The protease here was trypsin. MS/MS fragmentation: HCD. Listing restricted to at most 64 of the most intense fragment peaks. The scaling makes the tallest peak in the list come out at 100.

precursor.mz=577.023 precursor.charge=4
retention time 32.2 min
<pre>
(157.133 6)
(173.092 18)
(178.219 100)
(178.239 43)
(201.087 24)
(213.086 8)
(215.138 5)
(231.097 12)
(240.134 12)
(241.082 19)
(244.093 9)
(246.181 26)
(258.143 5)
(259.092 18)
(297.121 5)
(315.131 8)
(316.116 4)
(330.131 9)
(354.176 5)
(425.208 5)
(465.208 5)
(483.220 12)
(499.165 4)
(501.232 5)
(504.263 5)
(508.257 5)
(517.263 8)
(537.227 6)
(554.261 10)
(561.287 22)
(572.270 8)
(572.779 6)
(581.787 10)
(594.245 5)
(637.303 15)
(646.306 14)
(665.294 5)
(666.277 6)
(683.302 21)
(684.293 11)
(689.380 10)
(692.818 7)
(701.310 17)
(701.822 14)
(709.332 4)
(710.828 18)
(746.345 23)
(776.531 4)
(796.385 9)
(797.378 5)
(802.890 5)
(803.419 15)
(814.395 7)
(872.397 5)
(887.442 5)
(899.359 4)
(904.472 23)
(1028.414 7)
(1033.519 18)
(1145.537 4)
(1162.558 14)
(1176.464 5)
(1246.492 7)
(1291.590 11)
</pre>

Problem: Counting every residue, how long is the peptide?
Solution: Residue count: 20.

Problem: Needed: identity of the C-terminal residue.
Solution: Lysine (K)

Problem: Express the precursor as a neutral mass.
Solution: In daltons, 2304.063, from (m/z − 1.00728) × 4.

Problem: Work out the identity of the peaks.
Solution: EA-CO internal 173.09, EA internal 201.09, ET-H2O internal 213.09, ET internal 231.10, b2-H2O+ 240.13, EE-H2O internal 241.08, NE internal 244.09, y2+ 246.18, b2+ 258.14, EE internal 259.09, NEA-H2O internal 297.12, NEA internal 315.13, GEE internal 316.12, EAE internal 330.13, b3-H2O+ 354.18, b4-H2O+ 483.22, b4+ 501.23, y4+ 504.26, y9-H2O++ 508.26, y9++ 517.26, b5-H2O+ 554.26, y5+ 561.29, b5+ 572.27, y10-H2O++ 572.78, y10++ 581.79, y11-H2O++ 637.30, y11++ 646.31, b6-NH3+ 684.29, y6+ 689.38, b6+ 701.31, y12-H2O++ 701.82, y12++ 710.83, y13++ 746.35, b7-H2O+ 796.39, b7-NH3+ 797.38, y14++ 802.89, y7+ 803.42, b7+ 814.40, y8-NH3+ 887.44, y8+ 904.47, y9+ 1033.52, y10-NH3+ 1145.54, y10+ 1162.56, y11+ 1291.59

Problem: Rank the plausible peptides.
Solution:
1. EKNEAELAEEEETNKGEEVK (very strong, 99%)

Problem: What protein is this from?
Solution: DEK domain-containing chromatin-associated protein 4 (DEK4, F4K4Y5), residues 197 to 216 (shared; other genes: 4).

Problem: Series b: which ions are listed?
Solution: b2, b4, b5, b6 and b7.

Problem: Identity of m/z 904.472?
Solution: m/z 904.472 = y8+; the last 8 residues (TNKGEEVK), charge 1+.